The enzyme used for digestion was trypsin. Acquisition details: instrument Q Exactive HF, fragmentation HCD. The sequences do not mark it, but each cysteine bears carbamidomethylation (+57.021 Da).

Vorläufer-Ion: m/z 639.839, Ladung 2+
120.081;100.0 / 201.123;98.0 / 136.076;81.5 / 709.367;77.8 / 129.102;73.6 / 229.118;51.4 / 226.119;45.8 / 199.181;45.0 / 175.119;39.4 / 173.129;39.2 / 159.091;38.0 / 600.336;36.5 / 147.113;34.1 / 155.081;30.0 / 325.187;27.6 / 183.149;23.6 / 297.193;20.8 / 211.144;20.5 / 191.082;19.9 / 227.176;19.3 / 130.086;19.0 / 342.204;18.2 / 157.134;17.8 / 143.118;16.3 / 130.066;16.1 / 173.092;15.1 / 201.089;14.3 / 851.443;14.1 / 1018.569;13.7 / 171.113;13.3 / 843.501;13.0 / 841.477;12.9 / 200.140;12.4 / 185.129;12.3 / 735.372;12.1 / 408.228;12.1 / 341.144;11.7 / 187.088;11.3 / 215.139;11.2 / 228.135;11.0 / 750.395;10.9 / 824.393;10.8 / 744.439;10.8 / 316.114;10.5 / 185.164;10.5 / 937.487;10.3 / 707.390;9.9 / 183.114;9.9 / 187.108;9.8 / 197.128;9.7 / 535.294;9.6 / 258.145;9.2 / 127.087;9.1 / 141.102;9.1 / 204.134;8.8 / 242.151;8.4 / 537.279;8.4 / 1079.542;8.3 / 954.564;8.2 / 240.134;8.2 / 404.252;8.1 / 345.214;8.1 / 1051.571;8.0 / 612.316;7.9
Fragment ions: 147.11 y1 +K, 204.13 y2 +G, 408.23 y4 +GF, 612.32 y6 +GF, 709.37 y7 +P, 824.39 y8 +D, 937.49 y9 +L, 229.12 b2 +DI, 342.20 b3 +I, 129.10 y1-18, 130.09 y1-17, 187.11 y2-17, 201.12 a2, 120.08 Imm-F
Candidate sequences:
#1 DIILDPGFGFGK, tentative, 50%
#2 DLIIDPGFGFGK, tentative, 50%
The sequence fits with Ile and with Leu.